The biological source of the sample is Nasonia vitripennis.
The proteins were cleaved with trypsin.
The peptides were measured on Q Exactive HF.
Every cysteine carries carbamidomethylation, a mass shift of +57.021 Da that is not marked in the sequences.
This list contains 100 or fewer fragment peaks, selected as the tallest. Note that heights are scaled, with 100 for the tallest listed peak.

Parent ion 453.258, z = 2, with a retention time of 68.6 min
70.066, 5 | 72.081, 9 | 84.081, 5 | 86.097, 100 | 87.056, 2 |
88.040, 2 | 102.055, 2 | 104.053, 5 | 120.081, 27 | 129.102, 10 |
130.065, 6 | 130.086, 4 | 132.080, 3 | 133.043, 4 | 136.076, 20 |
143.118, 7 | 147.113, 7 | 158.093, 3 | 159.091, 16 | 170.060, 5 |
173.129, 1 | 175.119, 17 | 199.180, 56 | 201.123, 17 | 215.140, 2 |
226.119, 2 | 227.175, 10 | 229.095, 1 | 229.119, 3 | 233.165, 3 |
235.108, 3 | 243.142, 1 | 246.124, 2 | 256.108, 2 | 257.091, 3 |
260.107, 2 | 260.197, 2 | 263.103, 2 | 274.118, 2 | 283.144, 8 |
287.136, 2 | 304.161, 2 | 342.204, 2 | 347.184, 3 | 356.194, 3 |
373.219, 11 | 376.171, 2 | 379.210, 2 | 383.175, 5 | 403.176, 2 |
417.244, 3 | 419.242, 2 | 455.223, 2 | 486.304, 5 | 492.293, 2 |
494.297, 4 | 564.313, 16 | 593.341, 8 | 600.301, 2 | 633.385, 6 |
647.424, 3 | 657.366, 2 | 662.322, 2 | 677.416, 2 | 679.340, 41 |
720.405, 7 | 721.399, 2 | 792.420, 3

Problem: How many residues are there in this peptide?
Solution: Its length is 7 residues.

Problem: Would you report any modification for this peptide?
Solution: No, there is none to report.

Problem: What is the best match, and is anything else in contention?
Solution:
#1 LIDFLER [firm]

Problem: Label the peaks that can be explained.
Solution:
mz,ion
86.097,imm L/I
88.040,imm D
102.055,imm E
120.081,imm F
158.093,y(1)-NH3
175.119,y(1)
199.180,a(2)
201.123,int(ID-CO)
227.175,b(2)
229.119,int(ID)
235.108,int(DF-CO)
263.103,int(DF)
287.136,y(2)-NH3
304.161,y(2)
342.204,b(3)
417.244,y(3)
564.313,y(4)
679.340,y(5)
792.420,y(6)

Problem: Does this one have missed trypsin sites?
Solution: No.

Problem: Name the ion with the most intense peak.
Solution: m/z 86.097 corresponds to imm L/I, i.e. the immonium ion of leucine or isoleucine.

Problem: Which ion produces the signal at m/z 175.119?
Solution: m/z 175.119 corresponds to y(1), i.e. the last residue (R), charge 1+.